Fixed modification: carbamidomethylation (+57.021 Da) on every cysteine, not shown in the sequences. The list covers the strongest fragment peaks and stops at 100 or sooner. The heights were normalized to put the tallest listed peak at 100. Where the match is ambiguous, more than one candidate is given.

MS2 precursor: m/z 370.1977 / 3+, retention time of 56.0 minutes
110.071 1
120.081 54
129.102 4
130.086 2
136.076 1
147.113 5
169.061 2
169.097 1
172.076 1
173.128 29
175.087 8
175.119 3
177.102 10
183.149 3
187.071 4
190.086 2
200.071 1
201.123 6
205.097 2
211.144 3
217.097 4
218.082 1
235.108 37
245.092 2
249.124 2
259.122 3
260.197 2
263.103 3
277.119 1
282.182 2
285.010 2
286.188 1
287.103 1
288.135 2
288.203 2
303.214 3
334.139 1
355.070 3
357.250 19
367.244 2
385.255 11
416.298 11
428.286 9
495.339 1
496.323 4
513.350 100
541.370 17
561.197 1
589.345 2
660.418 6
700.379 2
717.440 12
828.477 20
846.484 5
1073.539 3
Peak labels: y1 +K 147.113, y2 +R 303.214, y3 +L 416.298, y4 +P 513.350, y5 +F 660.418, y6 +G 717.440, y7 +E 846.484, b2 +DF 263.103, y1-H2O 129.102, y1-NH3 130.086, y2-NH3 286.188, y4-H2O 495.339, y4-NH3 496.323, y7-H2O 828.477, b2-H2O 245.092, a2 235.108, internal EG-H2O 169.061, internal GF-CO 177.102, internal PL-CO 183.149, internal EG 187.071, internal GF 205.097, internal PL 211.144, internal FE-CO 249.124, internal FE 277.119, internal FEG 334.139, internal PLR 367.244, imm F 120.081
Candidates, best first:
1. DFEGFPLRK (confidence 99%)
Precursor mass error: -0.0 ppm
Share of listed intensity explained: 68%
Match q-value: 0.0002
Cleavage: one end was not made by the enzyme

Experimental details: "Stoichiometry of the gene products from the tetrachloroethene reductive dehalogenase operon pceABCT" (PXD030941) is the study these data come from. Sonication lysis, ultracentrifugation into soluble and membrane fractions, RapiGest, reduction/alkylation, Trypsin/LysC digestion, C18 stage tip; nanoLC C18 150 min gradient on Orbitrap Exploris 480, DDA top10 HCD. Digest: trypsin. The data come from Orbitrap Exploris 480.